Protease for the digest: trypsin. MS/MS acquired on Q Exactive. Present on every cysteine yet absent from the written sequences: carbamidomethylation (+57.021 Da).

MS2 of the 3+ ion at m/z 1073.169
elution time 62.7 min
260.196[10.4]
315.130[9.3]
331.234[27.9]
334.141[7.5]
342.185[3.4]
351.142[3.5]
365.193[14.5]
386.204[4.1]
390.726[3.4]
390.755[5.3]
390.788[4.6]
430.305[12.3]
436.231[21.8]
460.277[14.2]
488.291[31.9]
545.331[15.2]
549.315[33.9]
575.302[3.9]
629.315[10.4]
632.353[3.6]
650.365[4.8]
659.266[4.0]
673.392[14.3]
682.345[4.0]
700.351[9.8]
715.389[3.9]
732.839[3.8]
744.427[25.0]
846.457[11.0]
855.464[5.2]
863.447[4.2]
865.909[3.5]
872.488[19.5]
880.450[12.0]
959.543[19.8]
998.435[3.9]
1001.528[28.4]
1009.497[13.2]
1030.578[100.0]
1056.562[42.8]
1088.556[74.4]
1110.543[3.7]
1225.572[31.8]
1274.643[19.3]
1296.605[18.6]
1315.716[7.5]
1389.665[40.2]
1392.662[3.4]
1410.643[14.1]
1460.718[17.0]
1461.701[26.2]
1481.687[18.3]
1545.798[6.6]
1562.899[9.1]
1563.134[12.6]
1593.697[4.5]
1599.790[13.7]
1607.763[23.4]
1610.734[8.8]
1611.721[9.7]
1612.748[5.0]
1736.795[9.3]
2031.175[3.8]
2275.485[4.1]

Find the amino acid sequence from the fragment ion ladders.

Precursor: m/z 1073.169; charge: 3+; neutral mass: 3216.485 Da.

y series, read from the C-terminus, starting from water plus a proton (19.018):
y2 260.196: +241.178 = a gap that fits K + L/I (order open)
y3 331.234: +71.038 = A
y4 430.305: +99.071 = V
y5 545.331: +115.026 = D
y6 673.392: +128.061 = Q
y7 744.427: +71.035 = A
y8 872.488: +128.061 = Q
y9 1001.528: +129.040 = E
y10 1088.556: +87.028 = S
y11 1274.643: +186.087 = W
y12 1389.665: +115.022 = D
y13 1460.718: +71.053 = A
Step from the last y ion to MH+: 1756.77 = unidentified residues

The b ions, taken from the N-terminus, build up from a proton (1.007):
b? 365.193: +364.186 = unidentified residues
b? 436.231: +71.038 = A
b? 549.315: +113.084 = L/I
b? 650.365: +101.050 = T
b? 880.450: +230.085 = a gap that fits E + T (order open)
b? 1009.497: +129.047 = E
b? 1110.543: +101.046 = T
b? 1225.572: +115.029 = D
b? 1296.605: +71.033 = A
b? 1410.643: +114.038 = N
b? 1481.687: +71.044 = A
b? 1610.734: +129.047 = E

b 1610.734 plus y 1460.718 differs from the neutral mass plus two protons by 147.05 = F

Putting the steps together: {364.186}ALT{230.085}ETDANAEFADWSEQAQDVA{241.178}. This is not a full sequence. L = Leu or Ile.

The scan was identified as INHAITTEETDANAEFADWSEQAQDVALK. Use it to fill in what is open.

The gap of 364.186 is INH, calculated 364.186.
The gap of 230.085 is TE, calculated 230.090.
The gap of 241.178 is LK, calculated 241.179.
The peptide's calculated mass is 3216.485 Da.

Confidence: almost certain, 99%
Marked peaks:
y2: 260.196
NAE internal: 315.130
y3: 331.234
FAD internal: 334.141
b3: 365.193
y4: 430.305
b4: 436.231
y5: 545.331
b5: 549.315
y11-NH3²⁺: 629.315
b6-H2O: 632.353
b6: 650.365
y6: 673.392
b14-NH3²⁺: 732.839
y7: 744.427
y8-NH3: 855.464
y8: 872.488
b8: 880.450
y9: 1001.528
b9: 1009.497
y10: 1088.556
b10: 1110.543
b11: 1225.572
y11: 1274.643
b12: 1296.605
y12: 1389.665
b13: 1410.643
y13: 1460.718
b14: 1481.687
b15-NH3: 1593.697
y14: 1607.763
b15: 1610.734
y15: 1736.795